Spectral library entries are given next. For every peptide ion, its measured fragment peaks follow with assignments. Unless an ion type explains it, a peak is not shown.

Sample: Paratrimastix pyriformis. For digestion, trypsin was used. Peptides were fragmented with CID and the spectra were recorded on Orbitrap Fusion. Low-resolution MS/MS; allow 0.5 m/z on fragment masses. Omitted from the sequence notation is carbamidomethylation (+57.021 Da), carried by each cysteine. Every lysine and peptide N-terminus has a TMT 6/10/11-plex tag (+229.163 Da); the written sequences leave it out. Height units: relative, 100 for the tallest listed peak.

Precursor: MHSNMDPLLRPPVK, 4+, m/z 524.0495
350.34 <15> b4 2+
376.35 <4> y1
383.72 <19> y8 3+
458.20 <9> y2-NH3
473.36 <54> b6 2+
575.03 <100> y8 2+
585.50 <2> b3
632.54 <17> y9 2+
669.35 <2> y4
698.03 <9> y10 2+
945.44 <3> b6
How sure: 0.99